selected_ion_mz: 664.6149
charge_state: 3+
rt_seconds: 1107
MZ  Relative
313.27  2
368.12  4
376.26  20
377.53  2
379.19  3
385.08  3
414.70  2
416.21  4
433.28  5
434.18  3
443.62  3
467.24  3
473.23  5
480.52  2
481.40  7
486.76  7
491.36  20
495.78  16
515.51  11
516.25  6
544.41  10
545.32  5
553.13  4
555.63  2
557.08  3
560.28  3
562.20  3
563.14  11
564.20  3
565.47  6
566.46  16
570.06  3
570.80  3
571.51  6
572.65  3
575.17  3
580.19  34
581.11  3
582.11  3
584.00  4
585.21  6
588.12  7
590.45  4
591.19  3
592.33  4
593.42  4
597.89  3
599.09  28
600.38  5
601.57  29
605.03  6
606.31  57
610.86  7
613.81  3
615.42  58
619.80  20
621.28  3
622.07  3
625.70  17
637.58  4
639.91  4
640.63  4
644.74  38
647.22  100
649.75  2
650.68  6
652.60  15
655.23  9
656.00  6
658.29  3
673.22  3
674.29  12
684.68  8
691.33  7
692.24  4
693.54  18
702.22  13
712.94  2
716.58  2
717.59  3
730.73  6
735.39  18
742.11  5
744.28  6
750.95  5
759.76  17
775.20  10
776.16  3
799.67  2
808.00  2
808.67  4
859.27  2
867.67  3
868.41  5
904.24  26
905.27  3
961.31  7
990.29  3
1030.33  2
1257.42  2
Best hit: [+229.1629]-EGEETEGS[+79.9663]EEDDK[+229.1629]
Estimated confidence: 99%
Mods: a TMT 6/10/11-plex tag on the N-terminus, phosphorylation on S8 and a TMT 6/10/11-plex tag on K13 | Molecular formula: C71[13C]8H125N16[15N]2O39P | Calculated monoisotopic mass: 1990.8298 Da | Matched intensity: 33% | Cleavages seen: 8 of 12 | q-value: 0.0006 | Protein match: Nuclear autoantigenic sperm protein (NASP, P49321) | Residues: 473-485 | Protein's organism: Homo sapiens | Observed mass: 1990.823 Da
Peaks accounted for:
606.31 y3
644.74 b10-H3PO4 2+
580.19 b9-H3PO4 2+
904.24 b6
376.26 y1
491.36 y2
735.39 y4
759.76 b12-H3PO4 2+
495.78 y7-H3PO4 2+
702.22 b11-H3PO4 2+
674.29 b4
775.20 b5
473.23 y2-H2O
416.21 b2
560.28 y8-H3PO4 2+
905.27 b6 iso1
467.24 y6-H3PO4 2+
776.16 b5 iso1
1257.42 b9

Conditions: The sample analysed here came from Homo sapiens. Sample conditions: strain: HEK293T; material: cells; extract: phosphopeptide enrichment (Fe-NTA); fraction: 1. Proteins were subjected to digestion with trypsin. Mass spectrometer Orbitrap Fusion Lumos, fragmentation CID. Fragment tolerance: 0.5 m/z.